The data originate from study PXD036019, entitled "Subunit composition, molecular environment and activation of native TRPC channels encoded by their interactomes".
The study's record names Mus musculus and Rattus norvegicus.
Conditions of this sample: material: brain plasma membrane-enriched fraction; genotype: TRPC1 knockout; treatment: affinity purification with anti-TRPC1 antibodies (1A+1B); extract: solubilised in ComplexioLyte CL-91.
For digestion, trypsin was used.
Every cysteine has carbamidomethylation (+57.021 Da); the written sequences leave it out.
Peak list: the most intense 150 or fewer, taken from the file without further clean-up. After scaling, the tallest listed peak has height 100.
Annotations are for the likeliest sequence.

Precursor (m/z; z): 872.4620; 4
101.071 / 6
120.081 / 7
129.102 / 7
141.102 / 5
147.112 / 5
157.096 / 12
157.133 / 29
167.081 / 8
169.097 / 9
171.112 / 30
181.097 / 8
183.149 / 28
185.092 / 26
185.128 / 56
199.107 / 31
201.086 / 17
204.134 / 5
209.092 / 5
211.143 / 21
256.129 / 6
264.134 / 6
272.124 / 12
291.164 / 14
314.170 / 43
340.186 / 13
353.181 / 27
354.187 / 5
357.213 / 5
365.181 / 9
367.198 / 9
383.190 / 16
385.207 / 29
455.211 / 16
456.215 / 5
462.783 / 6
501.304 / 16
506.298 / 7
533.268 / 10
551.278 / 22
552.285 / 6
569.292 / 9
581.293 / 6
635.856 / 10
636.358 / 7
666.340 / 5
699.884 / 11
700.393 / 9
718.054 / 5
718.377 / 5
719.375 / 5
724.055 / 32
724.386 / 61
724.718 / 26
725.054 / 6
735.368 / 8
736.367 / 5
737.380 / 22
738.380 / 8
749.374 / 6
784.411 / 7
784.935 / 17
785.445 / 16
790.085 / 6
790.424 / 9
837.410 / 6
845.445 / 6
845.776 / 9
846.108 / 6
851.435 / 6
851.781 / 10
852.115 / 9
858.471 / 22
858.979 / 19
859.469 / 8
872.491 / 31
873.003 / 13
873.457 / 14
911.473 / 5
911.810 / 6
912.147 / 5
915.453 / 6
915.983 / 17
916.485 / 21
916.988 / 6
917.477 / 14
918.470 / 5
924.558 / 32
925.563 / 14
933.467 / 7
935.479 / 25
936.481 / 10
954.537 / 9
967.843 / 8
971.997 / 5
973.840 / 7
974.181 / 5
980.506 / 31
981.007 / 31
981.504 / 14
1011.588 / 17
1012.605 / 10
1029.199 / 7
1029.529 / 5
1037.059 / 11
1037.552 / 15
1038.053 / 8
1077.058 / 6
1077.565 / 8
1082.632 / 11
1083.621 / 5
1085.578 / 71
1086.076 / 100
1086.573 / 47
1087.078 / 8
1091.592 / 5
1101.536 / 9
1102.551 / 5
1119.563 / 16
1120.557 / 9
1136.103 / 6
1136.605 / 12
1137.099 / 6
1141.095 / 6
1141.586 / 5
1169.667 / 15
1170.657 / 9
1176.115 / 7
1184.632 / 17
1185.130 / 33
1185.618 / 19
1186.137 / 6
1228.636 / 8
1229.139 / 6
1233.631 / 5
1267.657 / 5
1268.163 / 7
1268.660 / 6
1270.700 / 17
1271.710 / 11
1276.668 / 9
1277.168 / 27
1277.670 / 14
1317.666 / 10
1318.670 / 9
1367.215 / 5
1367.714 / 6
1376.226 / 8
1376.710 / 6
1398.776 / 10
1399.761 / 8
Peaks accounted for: 101.071 is Q immonium; 120.081 is F immonium; 129.102 is y1-H2O; 141.102 is AP-CO internal; 147.112 is y1; 157.096 is PS-CO internal; 157.133 is a2; 167.081 is PS-H2O internal; 169.097 is AP internal; 171.112 is GL internal; 181.097 is PT-H2O internal; 183.149 is PL-CO internal; 185.092 is PS internal; 185.128 is b2; 199.107 is PT internal; 201.086 is AE internal; 204.134 is y2; 211.143 is PL internal; 256.129 is APS internal; 272.124 is AEA internal; 291.164 is y3; 314.170 is b3; 340.186 is PLE internal; 353.181 is APSP internal; 354.187 is APSP internal iso1; 357.213 is a4; 367.198 is b4-H2O; 383.190 is PTPS internal; 385.207 is b4; 455.211 is PLED internal; 456.215 is PLED internal iso1; 462.783 is y9^2; 501.304 is y5; 506.298 is y10^2; 551.278 is b6-H2O; 552.285 is b6-H2O iso1; 569.292 is b6; 581.293 is PTPSPT internal; 635.856 is y13^2; 636.358 is y13^2 iso1; 666.340 is b7; 699.884 is y14^2; 700.393 is y14^2 iso1; 719.375 is b8-H2O; 724.055 is y21^3; 724.386 is y21^3 iso1; 724.718 is y21^3 iso2; 725.054 is y21^3 iso3; 737.380 is b8; 738.380 is b8 iso1; 784.935 is y16^2; 785.445 is y16^2 iso1; 790.085 is y23^3; 790.424 is y23^3 iso1; 851.435 is y25^3; 851.781 is y25^3 iso1; 852.115 is y25^3 iso2; 858.471 is y17^2; 858.979 is y17^2 iso1; 859.469 is y17^2 iso2; 915.983 is y18^2; 916.485 is y18^2 iso1; 916.988 is y18^2 iso2; 924.558 is y9; 925.563 is y9 iso1; 935.479 is b10; 936.481 is b10 iso1; 971.997 is y19-NH3^2; 980.506 is y19^2; 981.007 is y19^2 iso1; 981.504 is y19^2 iso2; 1011.588 is y10; 1012.605 is y10 iso1; 1037.059 is y20^2; 1037.552 is y20^2 iso1; 1038.053 is y20^2 iso2; 1077.058 is y21-NH3^2; 1077.565 is y21-NH3^2 iso1; 1082.632 is y11; 1083.621 is y11 iso1; 1085.578 is y21^2; 1086.076 is y21^2 iso1; 1086.573 is y21^2 iso2; 1087.078 is y21^2 iso3; 1119.563 is b12; 1120.557 is b12 iso1; 1136.103 is y22^2; 1136.605 is y22^2 iso1; 1137.099 is y22^2 iso2; 1169.667 is y12; 1170.657 is y12 iso1; 1176.115 is y23-NH3^2; 1184.632 is y23^2; 1185.130 is y23^2 iso1; 1185.618 is y23^2 iso2; 1186.137 is y23^2 iso3; 1267.657 is y25-H2O^2; 1268.163 is y25-H2O^2 iso1; 1268.660 is y25-H2O^2 iso2; 1270.700 is y13; 1271.710 is y13 iso1; 1276.668 is y25^2; 1277.168 is y25^2 iso1; 1277.670 is y25^2 iso2; 1317.666 is b14; 1318.670 is b14 iso1; 1367.215 is y27-NH3^2; 1367.714 is y27-NH3^2 iso1; 1398.776 is y14; 1399.761 is y14 iso1
Likeliest peptide: LAEAPSPAPTPSPTPLEDFGLQTSASPGRLPLSGK 0.99
Modified residues: none
Elemental formula: C155H248N40O51
Theoretical neutral mass: 3485.8042 Da
Precursor error: +4.2 ppm
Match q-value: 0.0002
From protein: Protein scribble homolog (Scrib, Q80U72)
Taxon: Mus musculus
Observed mass: 3485.819 Da
Order not fixed by the main ion series: L1-A2, P5-S6, P9-T10, P11-S12, G20-L21, P27-L30, P31-L32